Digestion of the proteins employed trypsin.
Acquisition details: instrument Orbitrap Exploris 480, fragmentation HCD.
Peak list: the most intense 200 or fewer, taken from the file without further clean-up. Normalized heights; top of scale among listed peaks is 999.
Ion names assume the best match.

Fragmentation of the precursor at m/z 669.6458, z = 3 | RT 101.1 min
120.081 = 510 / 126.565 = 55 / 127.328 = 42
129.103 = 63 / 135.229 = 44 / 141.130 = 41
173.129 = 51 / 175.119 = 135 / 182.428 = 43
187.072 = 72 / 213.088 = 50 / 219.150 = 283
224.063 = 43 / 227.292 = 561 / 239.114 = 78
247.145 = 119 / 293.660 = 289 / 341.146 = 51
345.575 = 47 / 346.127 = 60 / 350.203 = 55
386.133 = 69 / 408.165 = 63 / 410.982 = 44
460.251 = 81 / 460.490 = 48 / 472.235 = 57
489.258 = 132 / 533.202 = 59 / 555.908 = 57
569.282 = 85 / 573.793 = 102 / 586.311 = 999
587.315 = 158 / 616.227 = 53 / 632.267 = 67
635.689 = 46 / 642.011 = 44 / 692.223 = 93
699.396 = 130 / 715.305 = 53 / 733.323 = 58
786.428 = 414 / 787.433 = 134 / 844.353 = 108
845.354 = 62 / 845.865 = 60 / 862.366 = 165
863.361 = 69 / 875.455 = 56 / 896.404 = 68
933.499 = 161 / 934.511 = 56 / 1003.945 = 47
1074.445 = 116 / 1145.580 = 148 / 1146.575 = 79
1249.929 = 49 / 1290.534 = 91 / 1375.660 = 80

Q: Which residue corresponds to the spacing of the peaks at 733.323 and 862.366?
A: The gap comes to 129.043. The residue that fits is glutamate (E), residue mass 129.043.

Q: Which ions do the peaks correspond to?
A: 175.119: y1+ | 489.258: y3+ | 586.311: y4+ | 293.660: y4++ | 699.396: y5+ | 350.203: y5++ | 786.428: y6+ | 933.499: y7+ | 1145.580: y9+ | 1375.660: y11+ | 247.145: b2+ | 632.267: b5+ | 733.323: b6+ | 862.366: b7+ | 1074.445: b9+ | 472.235: y3-NH3+ | 569.282: y4-NH3+ | 715.305: b6-H2O+ | 844.353: b7-H2O+ | 1290.534: b11-H2O+ | 219.150: a2+ | 213.088: internal PN[+0.9840] | 239.114: internal HT | 386.133: internal C[+45.9877]VH | 533.202: internal FC[+45.9877]VH | 120.081: immonium F | 587.315: y4+ isotope | 787.433: y6+ isotope | 845.354: b7-H2O+ isotope | 1146.575: y9+ isotope

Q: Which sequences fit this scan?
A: VFC[+45.9877]VHTEPN[+0.9840]FSLPWQR
Conf.: 95%
Competing matches: n/a

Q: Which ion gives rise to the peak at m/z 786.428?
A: m/z 786.428 is y6+: the last 6 residues (SLPWQR), charge 1+.

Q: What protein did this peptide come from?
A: Protease Do-like 9 (DEGP9, Q9FL12), residues 131 to 146 (not unique: other genes encoding it, 1).

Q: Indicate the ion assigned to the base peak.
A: m/z 586.311: y4+, the last 4 residues (PWQR), charge 1+.

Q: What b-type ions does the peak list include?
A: b2, b5, b6, b7 and b9.